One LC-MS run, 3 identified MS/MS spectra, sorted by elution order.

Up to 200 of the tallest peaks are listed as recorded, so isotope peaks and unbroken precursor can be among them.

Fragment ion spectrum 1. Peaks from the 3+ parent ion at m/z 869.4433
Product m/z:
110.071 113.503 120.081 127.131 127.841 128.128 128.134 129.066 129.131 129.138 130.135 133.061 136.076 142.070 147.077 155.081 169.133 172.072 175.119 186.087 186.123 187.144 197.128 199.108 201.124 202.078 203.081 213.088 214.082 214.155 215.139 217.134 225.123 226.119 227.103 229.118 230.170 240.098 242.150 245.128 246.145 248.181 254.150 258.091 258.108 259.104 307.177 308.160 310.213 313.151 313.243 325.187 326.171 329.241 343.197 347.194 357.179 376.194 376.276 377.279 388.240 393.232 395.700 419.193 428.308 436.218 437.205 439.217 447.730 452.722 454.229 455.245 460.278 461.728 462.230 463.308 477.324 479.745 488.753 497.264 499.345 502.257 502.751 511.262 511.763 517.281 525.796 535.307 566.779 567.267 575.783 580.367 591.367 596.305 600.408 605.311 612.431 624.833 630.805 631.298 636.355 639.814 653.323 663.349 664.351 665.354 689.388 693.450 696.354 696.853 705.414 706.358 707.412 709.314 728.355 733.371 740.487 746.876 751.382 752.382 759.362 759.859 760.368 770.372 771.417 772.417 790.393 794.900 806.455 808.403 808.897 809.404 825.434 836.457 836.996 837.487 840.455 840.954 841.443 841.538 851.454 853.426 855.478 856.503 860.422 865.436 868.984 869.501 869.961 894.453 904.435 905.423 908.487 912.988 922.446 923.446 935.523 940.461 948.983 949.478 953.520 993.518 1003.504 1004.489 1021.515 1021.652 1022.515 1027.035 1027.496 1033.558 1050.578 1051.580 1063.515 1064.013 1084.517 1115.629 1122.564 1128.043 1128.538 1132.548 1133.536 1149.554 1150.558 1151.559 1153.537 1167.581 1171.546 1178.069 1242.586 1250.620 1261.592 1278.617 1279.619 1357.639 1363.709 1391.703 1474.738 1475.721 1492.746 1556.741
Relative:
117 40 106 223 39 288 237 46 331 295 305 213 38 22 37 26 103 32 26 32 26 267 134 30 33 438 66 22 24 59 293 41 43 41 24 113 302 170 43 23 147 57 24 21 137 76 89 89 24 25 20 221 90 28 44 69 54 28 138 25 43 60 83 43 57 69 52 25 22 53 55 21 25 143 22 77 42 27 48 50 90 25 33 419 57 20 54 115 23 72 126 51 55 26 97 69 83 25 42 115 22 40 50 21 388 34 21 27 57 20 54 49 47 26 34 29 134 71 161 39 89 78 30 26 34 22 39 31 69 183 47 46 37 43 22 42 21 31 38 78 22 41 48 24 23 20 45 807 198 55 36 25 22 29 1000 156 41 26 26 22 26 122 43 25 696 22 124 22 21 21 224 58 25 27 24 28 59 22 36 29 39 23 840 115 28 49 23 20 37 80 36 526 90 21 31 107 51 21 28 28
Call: (tmt)-YPN(deam)TFSSGSANVTPFTNQSK(tmt), probability 0.98
Modified residues: a TMT 6/10/11-plex tag on the N-terminus, deamidation on N3 and a TMT 6/10/11-plex tag on K20 | Molecular formula: C110[13C]8H178N26[15N]2O38
What each peak is:
m/z 376.276: y1
m/z 463.308: y2
m/z 591.367: y3
m/z 705.414: y4
m/z 806.455: y5
m/z 953.520: y6
m/z 1050.578: y7
m/z 525.796: y7++
m/z 393.232: b1
m/z 605.311: b3
m/z 706.358: b4
m/z 853.426: b5
m/z 940.461: b6
m/z 1027.496: b7
m/z 1084.517: b8
m/z 1171.546: b9
m/z 1242.586: b10
m/z 1556.741: b13
m/z 935.523: y6-H2O
m/z 1033.558: y7-NH3
m/z 517.281: y7-NH3++
m/z 825.434: y14-NH3++
m/z 922.446: b6-H2O
m/z 1153.537: b9-H2O
m/z 120.081: F immonium
m/z 136.076: Y immonium
m/z 230.170: whole tag
m/z 127.131: tag reporter
m/z 128.128: tag reporter
m/z 128.134: tag reporter
m/z 129.131: tag reporter
m/z 129.138: tag reporter
m/z 130.135: tag reporter
m/z 377.279: y1 M+1
m/z 923.446: b6-H2O M+1
m/z 1051.580: y7 M+1

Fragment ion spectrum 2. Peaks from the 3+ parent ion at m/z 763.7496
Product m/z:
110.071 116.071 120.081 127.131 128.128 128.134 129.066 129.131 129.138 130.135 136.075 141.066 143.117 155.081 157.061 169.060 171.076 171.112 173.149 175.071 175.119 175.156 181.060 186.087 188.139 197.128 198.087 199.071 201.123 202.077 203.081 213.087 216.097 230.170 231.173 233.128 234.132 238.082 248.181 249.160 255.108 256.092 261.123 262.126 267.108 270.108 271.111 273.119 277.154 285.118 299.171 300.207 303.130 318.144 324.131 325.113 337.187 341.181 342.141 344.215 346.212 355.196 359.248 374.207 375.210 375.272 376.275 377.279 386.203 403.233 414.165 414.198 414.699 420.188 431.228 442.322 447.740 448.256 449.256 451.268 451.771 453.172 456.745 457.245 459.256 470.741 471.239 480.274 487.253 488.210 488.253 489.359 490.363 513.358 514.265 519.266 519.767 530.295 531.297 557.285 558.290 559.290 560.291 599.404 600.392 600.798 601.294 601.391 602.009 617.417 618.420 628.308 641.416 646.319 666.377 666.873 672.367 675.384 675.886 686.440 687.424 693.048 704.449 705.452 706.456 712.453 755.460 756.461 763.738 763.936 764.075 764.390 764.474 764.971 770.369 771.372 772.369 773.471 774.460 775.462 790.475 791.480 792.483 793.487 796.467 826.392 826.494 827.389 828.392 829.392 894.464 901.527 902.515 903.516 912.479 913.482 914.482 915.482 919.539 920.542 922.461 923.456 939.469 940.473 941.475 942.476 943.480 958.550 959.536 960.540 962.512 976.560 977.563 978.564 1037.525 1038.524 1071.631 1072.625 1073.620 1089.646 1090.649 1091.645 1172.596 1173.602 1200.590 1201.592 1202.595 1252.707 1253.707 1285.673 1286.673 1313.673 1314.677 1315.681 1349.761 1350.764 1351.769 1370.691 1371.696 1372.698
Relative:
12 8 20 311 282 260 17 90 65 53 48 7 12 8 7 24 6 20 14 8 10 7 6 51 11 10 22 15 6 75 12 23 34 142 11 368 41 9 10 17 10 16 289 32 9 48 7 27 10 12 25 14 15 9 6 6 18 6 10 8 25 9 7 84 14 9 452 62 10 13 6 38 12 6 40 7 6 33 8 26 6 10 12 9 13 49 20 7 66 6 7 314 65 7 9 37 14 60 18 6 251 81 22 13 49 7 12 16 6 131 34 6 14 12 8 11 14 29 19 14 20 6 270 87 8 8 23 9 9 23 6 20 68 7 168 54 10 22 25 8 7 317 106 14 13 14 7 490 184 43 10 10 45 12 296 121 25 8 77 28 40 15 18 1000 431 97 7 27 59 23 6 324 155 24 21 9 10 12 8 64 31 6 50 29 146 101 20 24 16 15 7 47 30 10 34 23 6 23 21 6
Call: (tmt)-PC(cam)APDGLPYLGQSSQLK(tmt), probability 0.99
Modified residues: a TMT 6/10/11-plex tag on the N-terminus, carbamidomethylation on C2 and a TMT 6/10/11-plex tag on K17 | Molecular formula: C96[13C]8H167N23[15N]2O30S
What each peak is:
m/z 376.275: y1
m/z 489.359: y2
m/z 617.417: y3
m/z 704.449: y4
m/z 791.480: y5
m/z 919.539: y6
m/z 976.560: y7
m/z 1089.646: y8
m/z 1252.707: y9
m/z 1349.761: y10
m/z 675.384: y10++
m/z 487.253: b2
m/z 558.290: b3
m/z 770.369: b5
m/z 827.389: b6
m/z 940.473: b7
m/z 1037.525: b8
m/z 1200.590: b9
m/z 1313.673: b10
m/z 1370.691: b11
m/z 359.248: y1-NH3
m/z 599.404: y3-H2O
m/z 600.392: y3-NH3
m/z 686.440: y4-H2O
m/z 687.424: y4-NH3
m/z 344.215: y4-NH3++
m/z 773.471: y5-H2O
m/z 774.460: y5-NH3
m/z 901.527: y6-H2O
m/z 902.515: y6-NH3
m/z 451.268: y6-H2O++
m/z 958.550: y7-H2O
m/z 959.536: y7-NH3
m/z 480.274: y7-NH3++
m/z 1071.631: y8-H2O
m/z 1072.625: y8-NH3
m/z 666.377: y10-H2O++
m/z 666.873: y10-NH3++
m/z 922.461: b7-H2O
m/z 459.256: a2
m/z 530.295: a3
m/z 912.479: a7
m/z 1172.596: a9
m/z 1285.673: a10
m/z 143.117: internal GL-CO
m/z 157.061: internal SS-H2O
m/z 171.112: internal GL
m/z 175.071: internal SS
m/z 186.087: internal GQ
m/z 198.087: internal QS-H2O
m/z 213.087: internal PD
m/z 216.097: internal QS
m/z 233.128: internal PY-CO
m/z 249.160: internal YL-CO
m/z 255.108: internal GQS-H2O
m/z 261.123: internal PY
m/z 270.108: internal PDG
m/z 273.119: internal GQS
m/z 277.154: internal YL
m/z 285.118: internal QSS-H2O
m/z 299.171: internal LGQ
m/z 303.130: internal QSS
m/z 374.207: internal LPY
m/z 386.203: internal LGQS
m/z 431.228: internal GLPY
m/z 559.290: internal PYLGQ
m/z 646.319: internal PYLGQS
m/z 136.075: Y immonium
m/z 230.170: whole tag
m/z 127.131: tag reporter
m/z 128.128: tag reporter
m/z 128.134: tag reporter
m/z 129.131: tag reporter
m/z 129.138: tag reporter
m/z 130.135: tag reporter
m/z 231.173: whole tag M+1
m/z 234.132: internal PY-CO M+1
m/z 262.126: internal PY M+1
m/z 271.111: internal PDG M+1
m/z 375.210: internal LPY M+1
m/z 377.279: y1 M+1
m/z 451.771: y6-H2O++ M+1
m/z 488.253: b2 M+1
m/z 490.363: y2 M+1
m/z 531.297: a3 M+1
m/z 560.291: internal PYLGQ M+1
m/z 601.391: y3-NH3 M+1
m/z 618.420: y3 M+1
m/z 675.886: y10++ M+1
m/z 705.452: y4 M+1
m/z 706.456: y4 M+2
m/z 771.372: b5 M+1
m/z 772.369: b5 M+2
m/z 775.462: y5-NH3 M+1
m/z 792.483: y5 M+1
m/z 793.487: y5 M+2
m/z 828.392: b6 M+1
m/z 829.392: b6 M+2
m/z 903.516: y6-NH3 M+1
m/z 913.482: a7 M+1
m/z 914.482: a7 M+2
m/z 915.482: a7 M+3
m/z 920.542: y6 M+1
m/z 941.475: b7 M+1
m/z 942.476: b7 M+2
m/z 943.480: b7 M+3
m/z 960.540: y7-NH3 M+1
m/z 977.563: y7 M+1
m/z 978.564: y7 M+2
m/z 1038.524: b8 M+1
m/z 1073.620: y8-NH3 M+1
m/z 1090.649: y8 M+1
m/z 1091.645: y8 M+2
m/z 1173.602: a9 M+1
m/z 1201.592: b9 M+1
m/z 1202.595: b9 M+2
m/z 1253.707: y9 M+1
m/z 1286.673: a10 M+1
m/z 1314.677: b10 M+1
m/z 1315.681: b10 M+2
m/z 1350.764: y10 M+1
m/z 1351.769: y10 M+2
m/z 1371.696: b11 M+1
m/z 1372.698: b11 M+2

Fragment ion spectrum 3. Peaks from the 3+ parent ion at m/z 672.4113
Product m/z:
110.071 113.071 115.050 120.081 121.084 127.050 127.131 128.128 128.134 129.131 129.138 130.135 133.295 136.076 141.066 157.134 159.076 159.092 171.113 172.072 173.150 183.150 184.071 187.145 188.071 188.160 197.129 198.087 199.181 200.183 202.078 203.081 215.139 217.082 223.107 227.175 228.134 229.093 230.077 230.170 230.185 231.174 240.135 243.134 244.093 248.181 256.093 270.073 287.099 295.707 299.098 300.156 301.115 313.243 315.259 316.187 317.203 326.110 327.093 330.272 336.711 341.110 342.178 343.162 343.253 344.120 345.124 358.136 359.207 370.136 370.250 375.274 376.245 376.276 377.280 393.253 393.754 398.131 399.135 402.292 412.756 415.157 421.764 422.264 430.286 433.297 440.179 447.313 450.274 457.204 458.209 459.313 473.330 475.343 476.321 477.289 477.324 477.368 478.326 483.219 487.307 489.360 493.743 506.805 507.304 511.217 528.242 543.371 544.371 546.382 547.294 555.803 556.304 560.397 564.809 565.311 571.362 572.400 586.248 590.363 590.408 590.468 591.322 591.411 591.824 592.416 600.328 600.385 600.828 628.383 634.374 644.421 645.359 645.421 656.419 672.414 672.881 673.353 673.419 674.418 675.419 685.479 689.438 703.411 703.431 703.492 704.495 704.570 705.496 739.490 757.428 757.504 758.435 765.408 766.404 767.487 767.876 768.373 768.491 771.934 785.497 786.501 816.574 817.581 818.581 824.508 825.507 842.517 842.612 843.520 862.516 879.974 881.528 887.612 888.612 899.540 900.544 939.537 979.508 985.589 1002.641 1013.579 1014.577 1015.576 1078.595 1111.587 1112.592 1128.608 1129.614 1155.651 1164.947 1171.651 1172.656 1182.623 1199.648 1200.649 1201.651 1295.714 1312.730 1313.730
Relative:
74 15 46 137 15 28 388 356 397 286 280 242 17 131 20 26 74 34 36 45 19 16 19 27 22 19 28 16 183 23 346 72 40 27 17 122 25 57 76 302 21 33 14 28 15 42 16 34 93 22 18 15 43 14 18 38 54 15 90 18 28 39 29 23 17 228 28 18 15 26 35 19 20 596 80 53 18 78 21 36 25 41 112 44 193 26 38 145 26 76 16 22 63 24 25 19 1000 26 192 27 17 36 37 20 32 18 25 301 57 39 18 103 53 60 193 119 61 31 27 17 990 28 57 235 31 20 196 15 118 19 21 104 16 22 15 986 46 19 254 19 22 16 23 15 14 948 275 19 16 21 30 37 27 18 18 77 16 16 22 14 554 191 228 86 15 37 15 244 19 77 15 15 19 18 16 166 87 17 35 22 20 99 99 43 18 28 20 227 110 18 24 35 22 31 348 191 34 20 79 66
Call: (tmt)-SILELGGNN(deam)AIIITK(tmt), probability 0.95
Modified residues: a TMT 6/10/11-plex tag on the N-terminus, deamidation on N9 and a TMT 6/10/11-plex tag on K15 | Molecular formula: C85[13C]8H161N19[15N]2O27
What each peak is:
m/z 376.276: y1
m/z 477.324: y2
m/z 590.408: y3
m/z 295.707: y3++
m/z 703.492: y4
m/z 816.574: y5
m/z 887.612: y6
m/z 1002.641: y7
m/z 317.203: b1
m/z 430.286: b2
m/z 543.371: b3
m/z 785.497: b5
m/z 842.517: b6
m/z 899.540: b7
m/z 1013.579: b8
m/z 1128.608: b9
m/z 1199.648: b10
m/z 1312.730: b11
m/z 459.313: y2-H2O
m/z 572.400: y3-H2O
m/z 685.479: y4-H2O
m/z 767.487: b5-H2O
m/z 824.508: b6-H2O
m/z 881.528: b7-H2O
m/z 1111.587: b9-NH3
m/z 1182.623: b10-NH3
m/z 1295.714: b11-NH3
m/z 402.292: a2
m/z 757.504: a5
m/z 985.589: a8
m/z 1171.651: a10
m/z 672.414: p+++
m/z 115.050: internal GG
m/z 171.113: internal LG
m/z 172.072: internal GN
m/z 187.145: internal IT-CO
m/z 197.129: internal IT-H2O
m/z 199.181: internal IL-CO
m/z 215.139: internal IT
m/z 227.175: internal IL
m/z 228.134: internal LGG
m/z 229.093: internal GGN
m/z 230.077: internal NN(deam)
m/z 243.134: internal LE
m/z 287.099: internal GNN(deam)
m/z 300.156: internal ELG
m/z 301.115: internal NN(deam)A
m/z 342.178: internal LGGN
m/z 344.120: internal GGNN(deam)
m/z 358.136: internal GNN(deam)A
m/z 230.170: whole tag
m/z 127.131: tag reporter
m/z 128.128: tag reporter
m/z 128.134: tag reporter
m/z 129.131: tag reporter
m/z 129.138: tag reporter
m/z 130.135: tag reporter
m/z 200.183: internal IL-CO M+1
m/z 231.174: whole tag M+1
m/z 345.124: internal GGNN(deam) M+1
m/z 377.280: y1 M+1
m/z 478.326: y2 M+1
m/z 544.371: b3 M+1
m/z 591.411: y3 M+1
m/z 592.416: y3 M+2
m/z 704.495: y4 M+1
m/z 705.496: y4 M+2
m/z 768.491: b5-H2O M+1
m/z 786.501: b5 M+1
m/z 817.581: y5 M+1
m/z 818.581: y5 M+2
m/z 825.507: b6-H2O M+1
m/z 843.520: b6 M+1
m/z 888.612: y6 M+1
m/z 900.544: b7 M+1
m/z 1014.577: b8 M+1
m/z 1015.576: b8 M+2
m/z 1112.592: b9-NH3 M+1
m/z 1129.614: b9 M+1
m/z 1172.656: a10 M+1
m/z 1200.649: b10 M+1
m/z 1201.651: b10 M+2
m/z 1313.730: b11 M+1

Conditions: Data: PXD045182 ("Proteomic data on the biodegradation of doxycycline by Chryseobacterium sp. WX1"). The sample was sourced from Chryseobacterium sp. P567. Recorded for this sample: strain: WX1; material: cells; time: 24 h; medium: doxycycline degradation medium. Protein cleavage by trypsin. Acquisition: HCD on Orbitrap Exploris 480.